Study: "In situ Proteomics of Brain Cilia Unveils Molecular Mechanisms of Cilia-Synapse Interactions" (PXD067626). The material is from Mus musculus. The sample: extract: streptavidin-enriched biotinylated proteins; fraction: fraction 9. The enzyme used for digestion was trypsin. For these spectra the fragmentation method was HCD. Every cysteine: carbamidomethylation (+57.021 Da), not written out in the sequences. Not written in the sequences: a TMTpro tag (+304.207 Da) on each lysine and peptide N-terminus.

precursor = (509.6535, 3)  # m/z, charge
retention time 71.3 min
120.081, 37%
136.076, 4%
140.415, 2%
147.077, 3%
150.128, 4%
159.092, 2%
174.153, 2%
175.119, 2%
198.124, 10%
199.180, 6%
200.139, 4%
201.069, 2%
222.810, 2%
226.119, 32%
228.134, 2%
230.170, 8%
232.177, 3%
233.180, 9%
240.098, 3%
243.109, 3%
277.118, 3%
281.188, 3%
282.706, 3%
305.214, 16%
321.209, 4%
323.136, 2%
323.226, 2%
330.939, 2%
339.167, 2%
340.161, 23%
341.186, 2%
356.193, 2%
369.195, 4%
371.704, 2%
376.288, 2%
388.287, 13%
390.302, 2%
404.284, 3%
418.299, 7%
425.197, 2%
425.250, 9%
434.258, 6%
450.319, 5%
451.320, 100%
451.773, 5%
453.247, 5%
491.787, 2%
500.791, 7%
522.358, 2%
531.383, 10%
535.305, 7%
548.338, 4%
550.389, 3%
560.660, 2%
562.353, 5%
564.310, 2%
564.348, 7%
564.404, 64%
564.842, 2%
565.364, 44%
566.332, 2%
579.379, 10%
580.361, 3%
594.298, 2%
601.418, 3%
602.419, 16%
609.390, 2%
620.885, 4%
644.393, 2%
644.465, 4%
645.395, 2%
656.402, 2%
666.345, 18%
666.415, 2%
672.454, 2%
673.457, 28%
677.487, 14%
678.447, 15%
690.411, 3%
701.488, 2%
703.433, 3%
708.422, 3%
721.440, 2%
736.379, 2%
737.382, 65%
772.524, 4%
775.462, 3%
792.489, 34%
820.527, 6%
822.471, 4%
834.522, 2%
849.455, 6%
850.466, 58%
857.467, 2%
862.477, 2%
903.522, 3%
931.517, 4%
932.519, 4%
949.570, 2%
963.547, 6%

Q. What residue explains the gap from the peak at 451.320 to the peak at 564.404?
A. Peak-to-peak difference 113.084; matches leucine or isoleucine (L/I), residue mass 113.084.

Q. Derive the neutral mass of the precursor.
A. It comes to 1525.939 Da, via (m/z − 1.00728) × 3.

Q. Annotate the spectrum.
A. 451.320: y1 +K; 564.404: y2 +L; 282.706: y2++; 677.487: y3 +I; 434.258: b1 +E; 535.305: b2 +T; 666.345: b3 +M; 737.382: b4 +A; 850.466: b5 +L; 963.547: b6 +I; 822.471: a5; 305.214: whole tag

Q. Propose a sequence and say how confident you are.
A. ETMALILK
P(correct): 0.99

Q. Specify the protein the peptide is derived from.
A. Ribosomal protein S6 kinase alpha-2 (Rps6ka2, Q9WUT3), residues 266 to 273; the same sequence is also encoded elsewhere (other genes: 2).

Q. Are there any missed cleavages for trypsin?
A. Zero.

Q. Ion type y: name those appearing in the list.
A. y1, y2 and y3.

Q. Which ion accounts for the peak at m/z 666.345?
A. m/z 666.345 represents b3, namely the first 3 residues (ETM), charge 1+.